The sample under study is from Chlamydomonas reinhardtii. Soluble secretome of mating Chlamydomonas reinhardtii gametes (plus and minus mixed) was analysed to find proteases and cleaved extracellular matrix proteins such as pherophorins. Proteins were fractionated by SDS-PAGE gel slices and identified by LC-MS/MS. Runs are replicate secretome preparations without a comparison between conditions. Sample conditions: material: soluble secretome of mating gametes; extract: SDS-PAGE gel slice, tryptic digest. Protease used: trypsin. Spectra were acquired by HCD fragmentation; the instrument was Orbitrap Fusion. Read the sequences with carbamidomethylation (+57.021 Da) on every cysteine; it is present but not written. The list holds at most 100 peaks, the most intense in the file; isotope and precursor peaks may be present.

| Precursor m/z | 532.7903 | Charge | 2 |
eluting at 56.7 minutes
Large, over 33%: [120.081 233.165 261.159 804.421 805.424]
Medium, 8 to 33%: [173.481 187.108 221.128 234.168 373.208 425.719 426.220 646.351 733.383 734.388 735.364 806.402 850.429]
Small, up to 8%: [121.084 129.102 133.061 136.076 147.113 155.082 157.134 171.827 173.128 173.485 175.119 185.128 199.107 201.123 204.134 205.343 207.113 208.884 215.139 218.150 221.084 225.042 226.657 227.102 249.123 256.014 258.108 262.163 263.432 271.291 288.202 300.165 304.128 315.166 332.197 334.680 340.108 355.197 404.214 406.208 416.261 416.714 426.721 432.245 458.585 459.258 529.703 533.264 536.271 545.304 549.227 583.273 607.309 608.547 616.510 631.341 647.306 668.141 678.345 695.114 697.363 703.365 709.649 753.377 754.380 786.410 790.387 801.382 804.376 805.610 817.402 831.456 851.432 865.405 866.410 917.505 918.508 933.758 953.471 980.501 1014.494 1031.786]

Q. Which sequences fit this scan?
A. FLASTEQLR
Probability correct: 99%

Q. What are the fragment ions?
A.
* 175.119 = y1
* 288.202 = y2
* 416.261 = y3
* 545.304 = y4
* 646.351 = y5
* 733.383 = y6
* 804.421 = y7
* 917.505 = y8
* 459.258 = y8^2
* 261.159 = b2
* 332.197 = b3
* 315.166 = y5-NH3^2
* 786.410 = y7-H2O
* 233.165 = a2
* 157.134 = int(LA-CO)
* 185.128 = int(LA)
* 258.108 = int(EQ)
* 120.081 = Imm-F
* 121.084 = Imm-F 13C
* 234.168 = a2 13C
* 262.163 = b2 13C
* 734.388 = y6 13C
* 805.424 = y7 13C
* 918.508 = y8 13C
Further peaks fit a co-eluting peptide: LFAGAAYPEK (2+, m/z 533.78): y1 147.113, y3 373.208, y4 536.271, y5 607.309, y6 678.345, y7 735.364, y8 806.402, y9 953.471